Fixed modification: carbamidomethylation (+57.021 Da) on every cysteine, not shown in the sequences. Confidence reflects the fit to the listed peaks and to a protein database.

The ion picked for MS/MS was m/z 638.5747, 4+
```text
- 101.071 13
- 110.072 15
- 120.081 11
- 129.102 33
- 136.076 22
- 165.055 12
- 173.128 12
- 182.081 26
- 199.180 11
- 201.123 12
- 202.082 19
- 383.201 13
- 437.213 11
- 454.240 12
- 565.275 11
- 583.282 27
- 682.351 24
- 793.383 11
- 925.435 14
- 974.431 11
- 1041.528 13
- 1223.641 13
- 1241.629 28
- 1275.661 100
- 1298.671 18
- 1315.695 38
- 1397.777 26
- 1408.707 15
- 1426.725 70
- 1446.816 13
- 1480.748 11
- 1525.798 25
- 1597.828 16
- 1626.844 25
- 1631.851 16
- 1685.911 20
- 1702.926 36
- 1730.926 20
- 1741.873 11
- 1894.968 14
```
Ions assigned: 101.071 [imm(Q)] | 110.072 [imm(H)] | 173.128 [internal SL-CO] | 201.123 [internal SL] | 383.201 [y(3)] | 437.213 [y(4)-NH3] | 454.240 [y(4)] | 565.275 [y(5)-H2O] | 583.282 [y(5)] | 682.351 [y(6)] | 793.383 [y(7)-NH3] | 925.435 [y(8)] | 1041.528 [b(8)] | 1223.641 [b(10)-H2O] | 1298.671 [b(11)] | 1408.707 [b(12)-H2O] | 1426.725 [b(12)] | 1525.798 [b(13)] | 1626.844 [b(14)] | 1741.873 [b(15)]
Top candidate: LRQKQEEESLGQVTDQVEAHVQ
Probability correct: 0.99
Precursor error: +0.9 ppm
Share of listed intensity explained: 43%
Bond coverage: 10 of 21
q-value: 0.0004
From protein: Caldesmon 1 (Cald1, E9QA15)
Position in protein: 50-71
Protein's organism: Mus musculus
Measured neutral mass: 2550.270 Da
Residues the ladder does not order: L1-E8, S9-G11, H20-Q22

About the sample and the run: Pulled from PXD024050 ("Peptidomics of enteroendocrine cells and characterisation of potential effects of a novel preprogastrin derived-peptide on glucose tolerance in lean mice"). The sample was taken from Mus musculus. No protease was used to prepare these peptides. MS used: Q Exactive.